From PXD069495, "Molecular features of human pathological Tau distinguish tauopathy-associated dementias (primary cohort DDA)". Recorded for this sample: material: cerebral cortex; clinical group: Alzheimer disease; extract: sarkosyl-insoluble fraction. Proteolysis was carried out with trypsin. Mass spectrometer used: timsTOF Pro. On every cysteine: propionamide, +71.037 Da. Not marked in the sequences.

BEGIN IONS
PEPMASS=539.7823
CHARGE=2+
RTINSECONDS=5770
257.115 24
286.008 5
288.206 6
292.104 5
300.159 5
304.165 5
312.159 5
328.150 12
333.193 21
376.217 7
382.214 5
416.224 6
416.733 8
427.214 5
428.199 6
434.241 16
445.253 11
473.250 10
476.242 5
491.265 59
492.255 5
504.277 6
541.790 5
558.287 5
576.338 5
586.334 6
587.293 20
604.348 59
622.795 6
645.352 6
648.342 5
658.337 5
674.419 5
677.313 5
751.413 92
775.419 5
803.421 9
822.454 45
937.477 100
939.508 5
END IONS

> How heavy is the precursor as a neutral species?
A neutral mass of 1077.550 Da follows from (m/z − 1.00728) × 2.

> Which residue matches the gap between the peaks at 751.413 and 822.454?
The match is alanine (A): gap 71.041, residue mass 71.037.

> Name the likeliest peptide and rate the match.
(+42.01)-VDAFLGTWK
Est. probability: 99%

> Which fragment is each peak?
b2 257.115, a3 300.159, b3 328.150, y2 333.193, y6++ 376.217, y3-H2O 416.224, y3 434.241, y4-H2O 473.250, y4 491.265, y5-H2O 586.334, y5 604.348, y6 751.413, y7 822.454, y8 937.477

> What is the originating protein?
Fatty acid-binding protein, heart (FABP3, P05413), residues 2 to 10.

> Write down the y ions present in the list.
y2, y3, y4, y5, y6, y7 and y8.

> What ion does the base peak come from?
The ion y8 gives the peak at m/z 937.477; it corresponds to the last 8 residues (DAFLGTWK), charge 1+.